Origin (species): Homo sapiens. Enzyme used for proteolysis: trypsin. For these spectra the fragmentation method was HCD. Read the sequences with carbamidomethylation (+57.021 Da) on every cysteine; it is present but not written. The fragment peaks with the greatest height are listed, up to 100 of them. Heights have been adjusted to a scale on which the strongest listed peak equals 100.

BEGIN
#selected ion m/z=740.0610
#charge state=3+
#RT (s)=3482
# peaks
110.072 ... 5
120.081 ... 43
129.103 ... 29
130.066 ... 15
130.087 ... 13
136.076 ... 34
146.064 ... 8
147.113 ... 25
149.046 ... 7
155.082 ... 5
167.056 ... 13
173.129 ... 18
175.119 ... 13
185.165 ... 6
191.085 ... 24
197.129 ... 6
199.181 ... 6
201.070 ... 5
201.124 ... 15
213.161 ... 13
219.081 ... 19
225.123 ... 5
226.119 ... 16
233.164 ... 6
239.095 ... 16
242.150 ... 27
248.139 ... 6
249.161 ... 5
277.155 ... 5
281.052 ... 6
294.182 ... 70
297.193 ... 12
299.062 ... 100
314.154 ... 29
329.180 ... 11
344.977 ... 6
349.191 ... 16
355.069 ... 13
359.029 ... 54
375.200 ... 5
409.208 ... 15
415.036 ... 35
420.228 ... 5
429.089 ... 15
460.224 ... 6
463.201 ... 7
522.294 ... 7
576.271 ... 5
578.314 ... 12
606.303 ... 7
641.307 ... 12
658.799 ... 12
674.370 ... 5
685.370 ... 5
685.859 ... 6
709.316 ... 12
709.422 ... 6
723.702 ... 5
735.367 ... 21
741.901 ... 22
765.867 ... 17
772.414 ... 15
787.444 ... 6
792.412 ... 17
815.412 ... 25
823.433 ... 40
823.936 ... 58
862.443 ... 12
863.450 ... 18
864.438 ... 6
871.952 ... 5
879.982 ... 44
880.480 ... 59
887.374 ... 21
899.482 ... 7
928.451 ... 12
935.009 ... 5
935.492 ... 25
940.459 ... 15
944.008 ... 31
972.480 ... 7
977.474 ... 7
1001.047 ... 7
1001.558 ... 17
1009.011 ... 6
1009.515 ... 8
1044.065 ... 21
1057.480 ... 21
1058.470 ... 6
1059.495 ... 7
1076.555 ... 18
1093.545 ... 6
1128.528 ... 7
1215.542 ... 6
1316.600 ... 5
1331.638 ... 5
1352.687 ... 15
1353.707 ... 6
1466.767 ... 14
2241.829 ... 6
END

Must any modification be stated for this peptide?
No, none to report.

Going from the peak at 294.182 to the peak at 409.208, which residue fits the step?
The residue matching the gap of 115.026 is aspartate (D), residue mass 115.027.

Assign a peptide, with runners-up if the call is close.
- MSLQLYLVDNRSYLLDFK [99%]

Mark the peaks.
147.113 is y1, 294.182 is y2, 409.208 is y3, 522.294 is y4, 578.314 is y9^2+, 741.901 is y12^2+, 823.433 is y13^2+, 879.982 is y14^2+, 944.008 is y15^2+, 1044.065 is y17^2+, 219.081 is b2, 460.224 is b4, 129.103 is y1-H2O, 130.087 is y1-NH3, 277.155 is y2-NH3, 1352.687 is y11-NH3, 935.009 is y15-H2O^2+, 935.492 is y15-NH3^2+, 201.070 is b2-H2O, 314.154 is b3-H2O, 191.085 is a2, 120.081 is imm. F, 136.076 is imm. Y, 823.936 is y13^2+ M+1, 880.480 is y14^2+ M+1